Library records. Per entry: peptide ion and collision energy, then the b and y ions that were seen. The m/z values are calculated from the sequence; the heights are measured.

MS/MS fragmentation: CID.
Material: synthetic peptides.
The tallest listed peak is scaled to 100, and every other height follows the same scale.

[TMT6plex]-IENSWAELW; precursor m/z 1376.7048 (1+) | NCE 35
472.297,4 b2
586.340,6 b3
673.372,10 b4
859.451,19 b5
930.488,27 b6
1059.531,93 b7
1172.615,100 b8

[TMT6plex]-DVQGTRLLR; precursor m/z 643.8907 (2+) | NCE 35
288.203,2 y2
329.722,1 y5 2+
345.197,24 b1
401.287,4 y3
422.262,1 y7 2+
443.751,4 b6 2+
444.266,7 b2
471.796,100 y8 2+
500.293,3 b7 2+
556.835,12 b8 2+
557.388,12 y4
572.324,7 b3
629.346,6 b4
658.436,1 y5
715.457,3 y6
730.393,2 b5
843.516,2 y7
886.494,5 b6
942.584,18 y8
999.578,1 b7
1112.662,14 b8

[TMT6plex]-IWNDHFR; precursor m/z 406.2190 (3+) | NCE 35
175.119,14 y1
230.127,93 y3 2+
287.640,18 y4 2+
322.187,100 y2
343.254,46 b1
344.662,14 y5 2+
437.701,9 y6 2+
448.235,18 b5 2+
459.246,61 y3
521.769,11 b6 2+
529.334,23 b2
574.273,28 y4
643.377,23 b3
688.316,9 y5
758.403,40 b4
874.395,2 y6

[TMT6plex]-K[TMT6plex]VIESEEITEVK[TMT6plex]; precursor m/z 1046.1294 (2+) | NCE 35
376.276,68 y1
474.284,3 y6 2+
475.344,70 y2
572.853,5 b6 2+
587.428,89 b1
604.387,30 y3
637.374,30 b7 2+
646.843,1 y9 2+
686.497,48 b2
693.916,25 b8 2+
703.385,11 y10 2+
705.434,60 y4
744.440,24 b9 2+
799.581,72 b3
808.961,35 b10 2+
818.518,48 y5
858.495,19 b11 2+
928.623,100 b4
947.561,37 y6
1015.655,22 b5
1076.604,19 y7
1144.698,40 b6
1163.636,96 y8
1273.740,77 b7
1292.678,47 y9
1386.824,60 b8
1405.762,58 y10
1487.872,30 b9
1504.831,73 y11
1616.915,83 b10
1715.983,61 b11

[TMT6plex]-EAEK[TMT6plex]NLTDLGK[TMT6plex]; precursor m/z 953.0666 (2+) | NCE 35
359.213,9 b1
376.276,14 y1
430.250,6 b2
433.297,20 y2
515.800,1 b5 2+
546.381,100 y3
559.292,12 b3
572.342,2 b6 2+
622.866,3 b7 2+
661.408,13 y4
673.924,29 y8 2+
680.380,37 b8 2+
736.922,7 b9 2+
738.445,6 y9 2+
762.456,17 y5
765.432,9 b10 2+
773.964,68 y10 2+
875.540,57 y6
916.550,16 b4
989.583,17 y7
1030.593,17 b5
1143.677,13 b6
1244.725,7 b7
1346.841,11 y8
1359.752,99 b8
1472.836,13 b9
1475.883,3 y9
1529.858,8 b10
1546.921,7 y10

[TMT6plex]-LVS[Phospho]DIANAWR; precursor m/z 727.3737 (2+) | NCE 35
343.254,79 b1
361.198,21 y2
365.703,4 y6 2+
423.217,3 y7 2+
432.235,26 y3
442.323,31 b2
546.278,63 y4
556.250,10 y9 2+
609.321,13 b3
617.315,78 y5
730.399,49 y6
837.432,50 b5
845.426,100 y7
908.469,26 b6
1012.425,40 y8
1022.512,28 b7
1093.549,19 b8
1111.493,24 y9
1279.629,22 b9